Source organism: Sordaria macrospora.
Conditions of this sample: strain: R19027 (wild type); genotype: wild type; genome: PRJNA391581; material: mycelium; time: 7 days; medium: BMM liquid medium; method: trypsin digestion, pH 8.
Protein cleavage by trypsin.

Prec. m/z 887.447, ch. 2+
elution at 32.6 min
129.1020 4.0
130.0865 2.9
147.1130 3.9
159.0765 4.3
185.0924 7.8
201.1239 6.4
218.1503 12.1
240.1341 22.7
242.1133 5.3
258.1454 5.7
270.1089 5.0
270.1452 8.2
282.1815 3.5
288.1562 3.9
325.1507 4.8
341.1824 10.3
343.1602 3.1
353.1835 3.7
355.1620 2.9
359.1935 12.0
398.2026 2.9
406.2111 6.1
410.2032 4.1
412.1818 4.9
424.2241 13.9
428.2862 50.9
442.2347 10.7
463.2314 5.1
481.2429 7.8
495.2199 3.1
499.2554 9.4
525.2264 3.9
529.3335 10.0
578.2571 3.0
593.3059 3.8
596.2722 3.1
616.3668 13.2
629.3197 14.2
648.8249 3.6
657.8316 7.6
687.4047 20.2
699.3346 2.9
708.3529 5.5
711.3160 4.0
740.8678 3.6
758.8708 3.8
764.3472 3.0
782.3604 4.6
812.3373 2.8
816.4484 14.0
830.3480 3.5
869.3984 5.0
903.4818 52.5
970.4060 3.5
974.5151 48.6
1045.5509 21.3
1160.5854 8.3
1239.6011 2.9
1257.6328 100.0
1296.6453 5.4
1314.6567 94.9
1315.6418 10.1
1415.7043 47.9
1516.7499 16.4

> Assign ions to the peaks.
- y1, 147.11
- y2, 218.15
- y4, 428.29
- y5, 529.33
- y6, 616.37
- y7, 687.40
- y8, 816.45
- y9, 903.48
- y10, 974.52
- y11, 1045.55
- y12, 1160.59
- y13, 1257.63
- y13^2, 629.32
- y14, 1314.66
- y14^2, 657.83
- y15, 1415.70
- y15^2, 708.35
- y16, 1516.75
- b2, 159.08
- b3, 258.15
- b4, 359.19
- y1-18, 129.10
- y1-17, 130.09
- y2-17, 201.12
- y14-18, 1296.65
- y14-18^2, 648.82
- b3-18, 240.13
- b4-18, 341.18
- b5-18, 442.23
- b6-18, 499.26
- internal GPD, 270.11
- internal SVT-18, 270.15
- internal PIA, 282.18
- internal SVT, 288.16
- internal PDAA, 355.16

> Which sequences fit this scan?
ASVTTGPDAASEASTPIAK, very high